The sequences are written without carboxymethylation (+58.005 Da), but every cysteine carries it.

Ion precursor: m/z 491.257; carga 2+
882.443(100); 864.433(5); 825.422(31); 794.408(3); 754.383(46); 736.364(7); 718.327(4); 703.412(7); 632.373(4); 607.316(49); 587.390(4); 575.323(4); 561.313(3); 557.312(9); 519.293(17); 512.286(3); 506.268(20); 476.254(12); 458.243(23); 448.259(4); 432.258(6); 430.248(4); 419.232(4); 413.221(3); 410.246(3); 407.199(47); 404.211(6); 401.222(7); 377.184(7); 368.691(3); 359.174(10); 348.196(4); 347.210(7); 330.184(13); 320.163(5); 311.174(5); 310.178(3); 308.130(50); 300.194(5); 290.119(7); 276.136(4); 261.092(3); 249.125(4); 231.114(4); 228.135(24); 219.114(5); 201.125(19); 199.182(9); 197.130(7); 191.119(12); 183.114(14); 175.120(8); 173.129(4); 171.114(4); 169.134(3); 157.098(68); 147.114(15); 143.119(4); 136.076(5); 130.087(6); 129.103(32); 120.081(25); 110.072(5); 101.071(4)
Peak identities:
- 147.114: y1
- 308.130: y2
- 407.199: y3
- 506.268: y4
- 607.316: y5
- 754.383: y6
- 825.422: y7
- 882.443: y8
- 157.098: b2
- 228.135: b3
- 476.254: b5
- 575.323: b6
- 130.087: y1-17
- 290.119: y2-18
- 368.691: y6-18^2
- 404.211: y7-18^2
- 864.433: y8-18
- 458.243: b5-18
- 557.312: b6-18
- 129.103: a2
- 448.259: a5
- 173.129: internal TV-28
- 183.114: internal TV-18
- 191.119: internal AF-28
- 201.125: internal TV
- 219.114: internal AF
- 231.114: internal FT-18
- 249.125: internal FT
- 261.092: internal VC
- 276.136: internal GAF
- 300.194: internal TVV
- 320.163: internal AFT
- 330.184: internal FTV-18
- 348.196: internal FTV
- 377.184: internal GAFT
- 419.232: internal AFTV
- 120.081: imm F
Candidates:
1. VGAFTVVCK - 0.99
Mods: only the fixed ones
Intensity explained: 82%
Bond coverage: 8 of 8
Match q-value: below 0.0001
From protein: Aspartate aminotransferase, mitochondrial (Got2, P05202)
Protein positions: 288-296
Species: Mus musculus

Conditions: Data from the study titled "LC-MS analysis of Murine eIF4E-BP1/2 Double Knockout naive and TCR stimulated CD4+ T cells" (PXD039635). The sample derives from Mus musculus. The sample: material: CD4+ T cells. The enzyme used for digestion was trypsin. Instrument = Orbitrap Fusion.